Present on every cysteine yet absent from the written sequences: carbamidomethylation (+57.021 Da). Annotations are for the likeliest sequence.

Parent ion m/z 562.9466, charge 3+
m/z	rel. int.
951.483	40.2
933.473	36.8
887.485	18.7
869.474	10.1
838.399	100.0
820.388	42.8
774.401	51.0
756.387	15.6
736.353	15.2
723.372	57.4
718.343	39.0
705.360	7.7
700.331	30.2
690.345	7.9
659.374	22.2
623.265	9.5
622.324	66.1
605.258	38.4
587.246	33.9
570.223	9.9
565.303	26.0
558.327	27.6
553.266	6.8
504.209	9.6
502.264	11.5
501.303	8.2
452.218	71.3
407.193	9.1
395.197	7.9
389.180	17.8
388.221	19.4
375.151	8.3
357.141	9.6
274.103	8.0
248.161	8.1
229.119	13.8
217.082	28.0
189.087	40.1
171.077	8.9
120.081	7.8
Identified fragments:
* 120.081 = Imm-F
* 189.087 = a2
* 217.082 = b2
* 229.119 = internal ID
* 248.161 = y2
* 274.103 = b3
* 357.141 = b4-H2O
* 375.151 = b4
* 388.221 = y4-CH4SO
* 395.197 = y3
* 407.193 = internal GTFT
* 452.218 = y4
* 501.303 = y5-CH4SO
* 504.209 = b5-H2O
* 558.327 = y6-CH4SO
* 565.303 = y5
* 605.258 = b6-H2O
* 622.324 = y6
* 623.265 = b6
* 659.374 = y7-CH4SO
* 705.360 = y7-H2O
* 718.343 = b7-H2O
* 723.372 = y7
* 736.353 = b7
* 774.401 = y8-CH4SO
* 820.388 = y8-H2O
* 838.399 = y8
* 887.485 = y9-CH4SO
* 933.473 = y9-H2O
* 951.483 = y9
Rank 1: SEGTFTIIDTGIGM[Oxidation]TK (99%)
PTMs: oxidation on M14
Chemical formula: C72H119N17O27S
Theoretical neutral mass: 1685.8182 Da
Precursor error: -0.1 ppm
Cleavages seen: 12 of 15
Precursor neutral mass: 1685.818 Da
Stretches of unproven order: S1-E2, F5-T6, T15-K16

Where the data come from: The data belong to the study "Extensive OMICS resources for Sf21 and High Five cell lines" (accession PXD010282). Organisms in this study: Spodoptera frugiperda and Trichoplusia ni. The sample: strain: High Five; material: cells; extract: tryptic peptides, high pH reversed-phase prefractionated; method: MaxQuant Andromeda peak list, HCD FTMS. The proteins underwent trypsin digestion. The peak lists were processed by MaxQuant, which moves fragments of known charge to their 1+ m/z.